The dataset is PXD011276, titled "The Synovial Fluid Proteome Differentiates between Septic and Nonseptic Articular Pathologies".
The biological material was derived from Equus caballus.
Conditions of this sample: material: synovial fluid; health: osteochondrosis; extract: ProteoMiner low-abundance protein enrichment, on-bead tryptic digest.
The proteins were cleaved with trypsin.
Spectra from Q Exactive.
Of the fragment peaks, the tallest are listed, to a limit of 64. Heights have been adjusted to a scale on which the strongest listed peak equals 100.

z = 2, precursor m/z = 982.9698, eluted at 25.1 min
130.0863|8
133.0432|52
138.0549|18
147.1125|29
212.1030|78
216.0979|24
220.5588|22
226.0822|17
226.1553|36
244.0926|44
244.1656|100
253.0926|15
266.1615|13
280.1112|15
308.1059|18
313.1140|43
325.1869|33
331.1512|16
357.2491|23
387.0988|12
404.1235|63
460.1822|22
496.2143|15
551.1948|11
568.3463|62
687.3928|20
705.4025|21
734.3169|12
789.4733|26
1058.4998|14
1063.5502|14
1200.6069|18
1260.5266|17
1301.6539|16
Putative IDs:
- NEC(+57.02)FLTHKDDHPNLPK - 99%
Formula: C85H129N25O27S
Monoisotopic mass: 1963.9210 Da
Precursor error: +2.0 ppm
Precursor neutral mass: 1963.925 Da
Fragment matches: y1 (147.1125), y2 (244.1656), y3 (357.2491), y5 (568.3463), y6 (705.4025), y9 (1063.5502), y10 (1200.6069), y11 (1301.6539), b2 (244.0926), b3 (404.1235), b4 (551.1948), b10 (1260.5266), y1-NH3 (130.0863), y2-H2O (226.1553), b2-H2O (226.0822), b3-NH3 (387.0988), a2 (216.0979), int. PN (212.1030), int. DH (253.0926), int. HK (266.1615), int. C(+57.02)F-CO (280.1112), int. C(+57.02)F (308.1059), int. PNL (325.1869), int. HKDD (496.2143), imm(C(cam)) (133.0432)